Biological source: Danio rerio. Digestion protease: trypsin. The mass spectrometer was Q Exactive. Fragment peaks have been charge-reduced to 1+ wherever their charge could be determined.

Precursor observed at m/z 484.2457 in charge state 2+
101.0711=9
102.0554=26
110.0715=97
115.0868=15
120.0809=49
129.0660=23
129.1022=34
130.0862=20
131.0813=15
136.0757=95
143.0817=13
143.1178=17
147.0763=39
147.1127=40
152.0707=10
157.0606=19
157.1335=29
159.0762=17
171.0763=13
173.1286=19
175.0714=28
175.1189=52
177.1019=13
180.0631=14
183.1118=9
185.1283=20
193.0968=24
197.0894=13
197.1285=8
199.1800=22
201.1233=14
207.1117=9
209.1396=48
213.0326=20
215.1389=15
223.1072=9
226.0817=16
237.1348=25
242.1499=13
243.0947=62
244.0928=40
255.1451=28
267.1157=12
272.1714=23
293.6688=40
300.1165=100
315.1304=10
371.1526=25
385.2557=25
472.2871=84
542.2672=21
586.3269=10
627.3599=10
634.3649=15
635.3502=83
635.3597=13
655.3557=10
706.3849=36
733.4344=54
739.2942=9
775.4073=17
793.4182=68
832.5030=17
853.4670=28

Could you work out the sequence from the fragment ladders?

The precursor's neutral mass is 966.477 Da, given m/z 484.2457 and charge 2+.

The y ladder begins at 19.018 (water plus a proton) and is read from the C-terminus:
y1 175.1189: +156.1011 = R
y2 272.1714: +97.0525 = P
y3 385.2557: +113.0843 = L/I
y4 472.2871: +87.0314 = S
y5 635.3502: +163.0631 = Y
y6 706.3849: +71.0347 = A
y7 793.4182: +87.0333 = S
Step from the last y ion to MH+: 174.07 = a mass that would fit S + S

Combined: [gap 174.07]SAYSLPR. These steps give only the mass of each gap. L is written for L/I.

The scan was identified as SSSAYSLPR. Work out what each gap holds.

174.07 = SS (calculated 174.064)
Its calculated mass is 966.477 Da, and the precursor gives 966.477.

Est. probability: 99%
Interpreted peaks: {"Y immonium": 136.0757, "a2+": 147.0763, "b2-H2O+": 157.0606, "b2+": 175.0714, "y1+": 175.1189, "b3-H2O+": 244.0928, "y2-NH3+": 255.1451, "y2+": 272.1714, "b4-H2O+": 315.1304, "y3+": 385.2557, "y4+": 472.2871, "y5+": 635.3502, "y6+": 706.3849, "y7-H2O+": 775.4073, "y7+": 793.4182}